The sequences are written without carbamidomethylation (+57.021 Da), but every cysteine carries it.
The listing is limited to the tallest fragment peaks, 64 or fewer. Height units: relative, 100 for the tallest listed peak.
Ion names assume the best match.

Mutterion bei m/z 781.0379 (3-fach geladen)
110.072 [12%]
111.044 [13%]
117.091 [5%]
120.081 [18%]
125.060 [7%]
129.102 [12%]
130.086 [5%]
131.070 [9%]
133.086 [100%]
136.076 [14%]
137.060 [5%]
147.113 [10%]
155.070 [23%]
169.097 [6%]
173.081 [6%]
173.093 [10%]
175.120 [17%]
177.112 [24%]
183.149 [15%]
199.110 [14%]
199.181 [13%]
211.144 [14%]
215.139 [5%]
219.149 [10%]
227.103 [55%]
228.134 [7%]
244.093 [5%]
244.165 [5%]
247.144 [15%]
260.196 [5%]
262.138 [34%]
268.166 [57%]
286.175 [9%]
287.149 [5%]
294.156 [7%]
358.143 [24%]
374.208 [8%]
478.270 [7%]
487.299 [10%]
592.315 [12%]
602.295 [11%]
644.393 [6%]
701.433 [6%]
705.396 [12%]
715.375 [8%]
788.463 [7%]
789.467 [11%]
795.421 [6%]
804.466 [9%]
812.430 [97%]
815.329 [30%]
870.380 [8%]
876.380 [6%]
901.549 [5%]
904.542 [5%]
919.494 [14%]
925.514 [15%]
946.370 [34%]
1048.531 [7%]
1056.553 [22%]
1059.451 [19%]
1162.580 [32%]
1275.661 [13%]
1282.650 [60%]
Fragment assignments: H immonium 110.072 | a2 129.102 | Y immonium 136.076 | y1 175.120 | b3 294.156 | internal PEM 358.143 | internal PIY 374.208 | y4 602.295 | y5 715.375 | y6 812.430 | b7 815.329 | y7 925.514 | b8 946.370 | y8 1056.553 | b9 1059.451 | y10 1282.650
What it could be: {"VGHYDENMLPEMLPIYYTR": 0.99}
Mods: none | Monoisotopic mass: 2340.0919 Da | Explained intensity: 36% | Bond coverage: 10 of 18 | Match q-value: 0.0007 | Neutral mass: 2340.092 Da | Order not shown by the fragments: V1-H3, Y4-N7, P10-E11, Y16-T18

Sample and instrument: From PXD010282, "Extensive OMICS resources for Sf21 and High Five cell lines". The study covers Spodoptera frugiperda and Trichoplusia ni. Sample details: strain: Sf21; material: cells; extract: tryptic peptides, high pH reversed-phase prefractionated; method: MaxQuant Andromeda peak list, HCD FTMS. Protease: trypsin. Processing: isotope clusters collapsed and converted to charge 1; other peaks left as measured.